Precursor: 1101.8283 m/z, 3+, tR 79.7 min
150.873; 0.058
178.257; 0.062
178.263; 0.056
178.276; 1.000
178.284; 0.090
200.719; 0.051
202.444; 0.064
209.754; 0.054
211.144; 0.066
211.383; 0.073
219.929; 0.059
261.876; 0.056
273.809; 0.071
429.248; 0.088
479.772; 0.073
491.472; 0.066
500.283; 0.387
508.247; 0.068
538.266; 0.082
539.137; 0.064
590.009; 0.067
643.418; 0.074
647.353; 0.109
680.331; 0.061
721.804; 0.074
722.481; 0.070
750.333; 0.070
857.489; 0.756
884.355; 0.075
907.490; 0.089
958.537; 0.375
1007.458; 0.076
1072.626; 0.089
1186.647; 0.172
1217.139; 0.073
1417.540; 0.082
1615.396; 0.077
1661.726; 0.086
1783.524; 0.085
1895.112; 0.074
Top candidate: LQNSANNNSDDEDVDDEELDITPLFPIDR
Probability correct: 60%
Annotated peaks: 857.489 [y7] | 500.283 [y4] | 958.537 [y8] | 1186.647 [y10] | 647.353 [y5] | 429.248 [y7^2+] | 1417.540 [b13] | 479.772 [y8^2+]

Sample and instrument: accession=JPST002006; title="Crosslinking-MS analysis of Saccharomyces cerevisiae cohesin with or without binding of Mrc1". In terms of species, the sample is from Saccharomyces cerevisiae. Experimental condition: material: purified proteins (cohesin, Tof1-Csm3, Chl1); treatment: with Mrc1; extract: size exclusion chromatography crosslink enrichment; fraction: SEC fraction 7. Digestion: trypsin. Mass spectrometer: Orbitrap Fusion Lumos.